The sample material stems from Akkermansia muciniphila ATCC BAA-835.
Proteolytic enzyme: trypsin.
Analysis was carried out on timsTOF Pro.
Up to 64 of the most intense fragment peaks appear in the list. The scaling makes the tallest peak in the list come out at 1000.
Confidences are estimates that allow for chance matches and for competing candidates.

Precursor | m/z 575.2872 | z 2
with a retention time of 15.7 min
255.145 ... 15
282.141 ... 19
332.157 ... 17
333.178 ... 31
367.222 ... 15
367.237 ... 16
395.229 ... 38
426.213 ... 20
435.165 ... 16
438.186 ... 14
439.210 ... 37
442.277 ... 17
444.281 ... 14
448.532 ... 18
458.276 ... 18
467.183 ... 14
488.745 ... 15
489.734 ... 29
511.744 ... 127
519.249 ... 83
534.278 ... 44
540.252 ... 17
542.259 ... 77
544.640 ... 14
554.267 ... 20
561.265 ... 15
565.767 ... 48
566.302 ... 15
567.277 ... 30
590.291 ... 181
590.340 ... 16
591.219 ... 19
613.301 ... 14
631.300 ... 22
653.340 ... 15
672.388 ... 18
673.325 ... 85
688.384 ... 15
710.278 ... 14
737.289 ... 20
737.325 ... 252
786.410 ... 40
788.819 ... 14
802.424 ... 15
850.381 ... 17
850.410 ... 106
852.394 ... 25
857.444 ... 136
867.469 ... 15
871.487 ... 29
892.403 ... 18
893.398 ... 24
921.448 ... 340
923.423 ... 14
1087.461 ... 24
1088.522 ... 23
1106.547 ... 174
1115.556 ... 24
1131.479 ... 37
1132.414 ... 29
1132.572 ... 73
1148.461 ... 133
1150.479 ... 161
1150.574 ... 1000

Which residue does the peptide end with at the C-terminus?
It is lysine (K).

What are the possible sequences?
1. EVALM(+15.99)AWGEK: 0.90

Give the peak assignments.
921.448: y(8)
737.325: y(6)
590.291: y(5)
857.444: y(8)-CH4SO
850.410: y(7)
673.325: y(6)-CH4SO
519.249: y(4)
542.259: b(5)-H2O
786.410: y(7)-CH4SO
395.229: b(4)-H2O
333.178: y(3)
631.300: b(6)
282.141: b(3)-H2O
613.301: b(6)-H2O

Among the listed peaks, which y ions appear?
y3, y4, y5, y6, y7 and y8.

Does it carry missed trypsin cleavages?
Zero.

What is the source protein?
Glucosamine-6-phosphate deaminase (nagB, B2UN29), residues 254 to 263.